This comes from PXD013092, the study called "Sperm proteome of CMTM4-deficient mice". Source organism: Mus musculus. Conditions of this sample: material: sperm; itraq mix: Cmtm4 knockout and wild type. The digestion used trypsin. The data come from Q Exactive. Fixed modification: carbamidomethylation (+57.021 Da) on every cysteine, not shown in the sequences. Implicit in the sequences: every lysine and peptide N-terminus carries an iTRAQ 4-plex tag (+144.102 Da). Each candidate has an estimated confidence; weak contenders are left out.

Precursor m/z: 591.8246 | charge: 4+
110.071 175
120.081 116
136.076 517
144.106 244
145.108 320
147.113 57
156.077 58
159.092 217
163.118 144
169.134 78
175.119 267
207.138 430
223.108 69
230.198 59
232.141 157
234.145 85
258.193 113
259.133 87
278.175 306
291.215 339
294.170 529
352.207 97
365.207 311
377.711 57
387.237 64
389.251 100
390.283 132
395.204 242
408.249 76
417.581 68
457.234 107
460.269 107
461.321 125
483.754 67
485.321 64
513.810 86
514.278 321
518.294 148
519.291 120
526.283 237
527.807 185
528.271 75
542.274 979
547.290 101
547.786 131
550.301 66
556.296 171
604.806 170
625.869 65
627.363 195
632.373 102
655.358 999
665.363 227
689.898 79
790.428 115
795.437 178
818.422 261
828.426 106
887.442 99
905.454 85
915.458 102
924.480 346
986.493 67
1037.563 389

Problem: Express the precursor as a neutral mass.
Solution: Take the m/z, subtract 1.00728, multiply what remains by 4, and you get 2363.269 Da.

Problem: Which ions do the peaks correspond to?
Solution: 175.12: y1 +R, 389.25: y3 +TL, 518.29: y4 +E, 665.36: y5 +F, 828.43: y6 +Y, 915.46: y7 +S, 986.49: y8 +A, 485.32: b3 +VLQ, 527.81: b6^2+ +CHK, 352.21: b6^3+, 625.87: b8^2+ +PV, 417.58: b8^3+, 689.90: b9^2+ +Q, 460.27: b9^3+, 519.29: b6-NH3^2+, 110.07: immonium H, 120.08: immonium F, 136.08: immonium Y, 145.11: tag ion

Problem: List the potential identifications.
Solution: VLQCHKPVQASYFETLR
Confidence in the match: almost certain

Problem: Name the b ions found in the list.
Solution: b3, b6, b8 and b9.